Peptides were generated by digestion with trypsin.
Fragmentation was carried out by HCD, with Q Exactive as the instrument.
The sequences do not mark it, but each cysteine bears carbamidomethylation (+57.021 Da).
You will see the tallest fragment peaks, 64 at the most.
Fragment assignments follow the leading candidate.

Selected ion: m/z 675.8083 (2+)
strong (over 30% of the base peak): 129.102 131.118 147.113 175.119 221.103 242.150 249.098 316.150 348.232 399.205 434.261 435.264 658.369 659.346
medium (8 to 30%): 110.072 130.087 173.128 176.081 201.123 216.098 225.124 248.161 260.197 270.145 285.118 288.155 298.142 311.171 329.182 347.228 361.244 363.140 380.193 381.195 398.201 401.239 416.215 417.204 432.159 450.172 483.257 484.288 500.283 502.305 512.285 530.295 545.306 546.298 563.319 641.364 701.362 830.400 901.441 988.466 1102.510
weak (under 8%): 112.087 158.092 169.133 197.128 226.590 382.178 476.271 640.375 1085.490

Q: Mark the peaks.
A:
110.072 imm. H
112.087 imm. R-NH3
158.092 y1-NH3
175.119 y1
221.103 a2
249.098 b2
311.171 NPV internal
363.140 b3
398.201 SNPV internal
432.159 b4-H2O
450.172 b4
483.257 y4-NH3
500.283 y4
701.362 y6
830.400 y7
901.441 y8
988.466 y9
1085.490 y10-NH3
1102.510 y10

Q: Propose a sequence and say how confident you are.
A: [Gln->pyro-Glu]-QHNSAESNPVER
Conf.: secure, 99%

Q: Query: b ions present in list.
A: b2, b3 and b4.

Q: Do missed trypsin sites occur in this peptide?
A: Missed sites: 0.